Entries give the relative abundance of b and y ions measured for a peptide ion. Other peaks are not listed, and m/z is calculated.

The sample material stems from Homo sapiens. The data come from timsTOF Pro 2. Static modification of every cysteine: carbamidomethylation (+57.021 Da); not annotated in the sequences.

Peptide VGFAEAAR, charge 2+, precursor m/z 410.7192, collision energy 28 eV
304.166 108 b3
317.193 233 y3
375.203 129 b4
446.236 836 y4
517.273 881 y5
646.320 135 b7
664.341 801 y6
721.363 999 y7

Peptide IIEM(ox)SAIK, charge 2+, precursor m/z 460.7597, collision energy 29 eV
503.253 163 b4
565.301 502 y5
661.323 390 b6
694.344 999 y6
807.428 701 y7

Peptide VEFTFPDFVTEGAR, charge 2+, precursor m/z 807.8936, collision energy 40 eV
303.178 403 y3
376.187 568 b3
432.220 514 y4
477.234 393 b4
533.268 412 y5
624.303 387 b5
632.336 425 y6
779.405 361 y7
894.432 333 y8
991.484 999 y9
1138.553 231 y10
1239.600 168 y11
1386.669 108 y12

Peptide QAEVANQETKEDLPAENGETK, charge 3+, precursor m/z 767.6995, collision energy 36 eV
329.146 629 b3
377.203 459 y3
423.204 503 y8^2
434.225 759 y4
479.746 686 y9^2
614.794 767 b11^2
672.307 451 b12^2
677.310 349 y6
716.352 366 y13^2
728.849 370 b13^2
748.347 532 y7
812.894 325 b15^2
845.400 999 y8
901.924 382 y16^2
937.442 471 y17^2
958.484 605 y9
986.977 402 y18^2
1051.498 739 y19^2
1073.511 463 y10
1087.016 573 y20^2
1431.696 114 y13

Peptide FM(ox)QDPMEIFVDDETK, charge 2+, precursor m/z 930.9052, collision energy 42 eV
295.111 303 b2
423.170 289 b3
492.230 420 y4
538.197 999 b4
607.257 451 y5
706.325 383 y6
766.290 286 b6
853.394 282 y7
895.332 350 b7
966.478 256 y8
1008.417 511 b8
1095.521 437 y9
1155.485 114 b9
1226.561 320 y10
1254.553 303 b10
1323.614 215 y11
1438.641 504 y12

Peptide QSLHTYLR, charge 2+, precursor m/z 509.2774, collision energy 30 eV
451.266 319 y3
552.314 999 y4
689.373 418 y5
802.457 388 y6
843.436 364 b7
889.489 388 y7

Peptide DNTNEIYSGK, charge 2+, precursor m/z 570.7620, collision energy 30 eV
230.077 495 b2
291.166 625 y3
331.125 912 b3
454.230 999 y4
567.314 400 y5
574.210 360 b5
687.294 569 b6
696.356 682 y6
810.399 799 y7
911.447 456 y8
937.390 252 b8

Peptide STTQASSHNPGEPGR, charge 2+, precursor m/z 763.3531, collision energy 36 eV
329.193 999 y3
515.257 242 y5
612.310 160 y6
726.353 358 y7
914.396 236 b9
1108.513 176 y11

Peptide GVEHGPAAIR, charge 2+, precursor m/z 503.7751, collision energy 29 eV
288.203 315 y2
359.240 497 y3
423.199 320 b4
480.220 679 b5
527.330 482 y5
584.352 999 y6
719.347 541 b8
721.410 561 y7
832.431 261 b9
850.453 443 y8

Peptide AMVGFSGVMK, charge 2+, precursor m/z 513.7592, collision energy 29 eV
278.153 106 y2
377.222 127 y3
434.243 438 y4
521.275 388 y5
668.344 210 y6
725.365 999 y7
749.365 291 b8
824.433 360 y8
880.406 180 b9
955.474 249 y9

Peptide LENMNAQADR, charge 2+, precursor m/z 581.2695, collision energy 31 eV
489.242 999 y4
560.279 942 y5
674.322 415 y6
919.405 217 y8
1048.448 688 y9

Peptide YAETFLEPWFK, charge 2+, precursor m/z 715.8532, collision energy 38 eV
235.108 293 b2
294.181 253 y2
364.150 392 b3
465.198 365 b4
480.261 99 y3
577.313 999 y4
612.266 288 b5
706.356 482 y5
819.440 261 y6
854.393 418 b7
966.508 218 y7
1067.556 200 y8
1196.599 341 y9
1267.636 293 y10
1284.594 226 b10